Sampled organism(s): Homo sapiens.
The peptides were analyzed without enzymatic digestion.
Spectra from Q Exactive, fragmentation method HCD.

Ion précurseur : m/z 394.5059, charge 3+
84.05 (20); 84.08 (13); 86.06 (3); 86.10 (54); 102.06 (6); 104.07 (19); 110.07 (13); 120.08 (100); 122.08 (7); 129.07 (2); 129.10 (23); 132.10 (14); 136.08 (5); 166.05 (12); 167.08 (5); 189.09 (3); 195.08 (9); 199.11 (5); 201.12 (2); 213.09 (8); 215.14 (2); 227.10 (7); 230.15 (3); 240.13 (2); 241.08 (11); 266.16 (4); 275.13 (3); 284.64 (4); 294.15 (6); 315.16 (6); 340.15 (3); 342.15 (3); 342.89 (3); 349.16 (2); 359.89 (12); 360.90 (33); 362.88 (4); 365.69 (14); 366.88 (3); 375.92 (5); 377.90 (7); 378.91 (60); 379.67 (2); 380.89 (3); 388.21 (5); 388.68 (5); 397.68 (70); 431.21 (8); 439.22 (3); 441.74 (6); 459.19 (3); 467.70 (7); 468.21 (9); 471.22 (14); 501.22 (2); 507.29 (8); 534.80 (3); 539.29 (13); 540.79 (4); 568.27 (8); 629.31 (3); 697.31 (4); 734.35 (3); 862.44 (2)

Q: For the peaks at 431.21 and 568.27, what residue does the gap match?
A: Here the gap is 137.06, a match for histidine (H) with its residue mass of 137.06.

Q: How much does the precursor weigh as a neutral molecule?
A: First m/z − 1.00728, then × 3: 1180.496 Da.

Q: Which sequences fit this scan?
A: [Gln->pyro-Glu]-QEFPEHHKM[Oxidation], secure

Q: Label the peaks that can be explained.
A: a(1) at 84.05, imm K-17 at 84.08, imm E at 102.06, imm H at 110.07, imm F at 120.08, y(1) at 166.05, int PE-28 at 199.11, a(2) at 213.09, int PE at 227.10, y(2)-64 at 230.15, b(2) at 241.08, int HK at 266.16, int HH at 275.13, y(4)^2+ at 284.64, y(2) at 294.15, y(5)-18^2+ at 340.15, y(5)^2+ at 349.16, y(6)-64^2+ at 365.69, y(6)-18^2+ at 388.68, y(6)^2+ at 397.68, y(3) at 431.21, y(7)-64^2+ at 439.22, y(7)^2+ at 471.22, y(4) at 568.27, int PEHHK at 629.31, y(5) at 697.31

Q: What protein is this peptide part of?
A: Zinc finger protein 131 (ZNF131, P52739), residues 11 to 19.

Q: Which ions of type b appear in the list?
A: b2.

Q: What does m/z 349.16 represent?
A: The signal at m/z 349.16 corresponds to y(5)^2+, namely the last 5 residues (EHHKM), charge 2+.

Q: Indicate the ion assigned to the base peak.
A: For m/z 120.08, the assignment is imm F: the immonium ion of phenylalanine.